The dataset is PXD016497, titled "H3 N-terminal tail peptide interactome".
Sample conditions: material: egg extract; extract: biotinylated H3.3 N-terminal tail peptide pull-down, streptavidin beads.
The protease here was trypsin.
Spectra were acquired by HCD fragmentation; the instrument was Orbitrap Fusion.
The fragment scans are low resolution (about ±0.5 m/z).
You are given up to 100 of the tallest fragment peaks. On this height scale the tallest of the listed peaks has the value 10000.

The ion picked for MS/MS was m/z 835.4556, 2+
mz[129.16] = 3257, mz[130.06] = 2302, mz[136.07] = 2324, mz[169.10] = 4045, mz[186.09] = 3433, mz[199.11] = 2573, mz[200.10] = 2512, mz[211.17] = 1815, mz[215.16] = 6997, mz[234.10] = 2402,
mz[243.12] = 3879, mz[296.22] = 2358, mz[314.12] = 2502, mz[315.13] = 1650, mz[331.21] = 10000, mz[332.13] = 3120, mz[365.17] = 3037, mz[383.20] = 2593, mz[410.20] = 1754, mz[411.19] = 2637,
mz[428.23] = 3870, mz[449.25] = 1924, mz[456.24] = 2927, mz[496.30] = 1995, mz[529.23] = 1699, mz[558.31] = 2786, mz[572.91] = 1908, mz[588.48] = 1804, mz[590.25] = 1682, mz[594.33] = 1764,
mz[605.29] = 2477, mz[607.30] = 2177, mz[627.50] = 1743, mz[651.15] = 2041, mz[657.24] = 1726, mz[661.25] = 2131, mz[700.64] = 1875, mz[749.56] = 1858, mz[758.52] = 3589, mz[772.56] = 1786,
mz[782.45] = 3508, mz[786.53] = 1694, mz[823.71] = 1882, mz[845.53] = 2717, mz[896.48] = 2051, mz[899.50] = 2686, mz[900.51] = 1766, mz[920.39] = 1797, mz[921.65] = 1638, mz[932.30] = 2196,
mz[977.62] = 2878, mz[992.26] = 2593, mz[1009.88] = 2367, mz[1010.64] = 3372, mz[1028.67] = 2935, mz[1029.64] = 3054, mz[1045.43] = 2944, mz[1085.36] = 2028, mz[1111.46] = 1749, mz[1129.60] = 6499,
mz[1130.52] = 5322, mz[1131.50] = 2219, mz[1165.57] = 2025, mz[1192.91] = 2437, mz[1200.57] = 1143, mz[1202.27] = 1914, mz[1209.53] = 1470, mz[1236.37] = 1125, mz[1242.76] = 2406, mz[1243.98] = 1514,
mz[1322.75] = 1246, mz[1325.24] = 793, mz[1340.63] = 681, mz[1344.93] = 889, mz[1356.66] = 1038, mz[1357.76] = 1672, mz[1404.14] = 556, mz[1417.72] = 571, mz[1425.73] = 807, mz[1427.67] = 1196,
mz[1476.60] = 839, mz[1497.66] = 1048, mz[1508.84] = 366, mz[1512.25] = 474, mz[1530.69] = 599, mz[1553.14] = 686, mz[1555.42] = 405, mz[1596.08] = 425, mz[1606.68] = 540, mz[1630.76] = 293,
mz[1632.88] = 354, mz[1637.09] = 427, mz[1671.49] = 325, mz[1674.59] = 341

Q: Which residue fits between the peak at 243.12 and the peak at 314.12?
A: The match is alanine (A): gap 71.00, residue mass 71.04.

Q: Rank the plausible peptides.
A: ELANITELEVNIPSK (0.99)

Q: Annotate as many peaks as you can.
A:
| m/z | ion |
|---|---|
| 234.10 | y2 |
| 331.21 | y3 |
| 558.31 | y5 |
| 657.24 | y6 |
| 786.53 | y7 |
| 899.50 | y8 |
| 1028.67 | y9 |
| 1129.60 | y10 |
| 1242.76 | y11 |
| 1356.66 | y12 |
| 1427.67 | y13 |
| 243.12 | b2 |
| 314.12 | b3 |
| 428.23 | b4 |
| 129.16 | y1-H2O |
| 296.22 | b3-H2O |
| 410.20 | b4-H2O |
| 411.19 | b4-NH3 |
| 1209.53 | b11-NH3 |
| 1322.75 | b12-NH3 |
| 215.16 | a2 |
| 900.51 | y8 isotope |
| 1130.52 | y10 isotope |

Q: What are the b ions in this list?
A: b2, b3 and b4.

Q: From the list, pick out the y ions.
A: y2, y3, y5, y6, y7, y8, y9, y10, y11, y12 and y13.

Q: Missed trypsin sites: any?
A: Zero.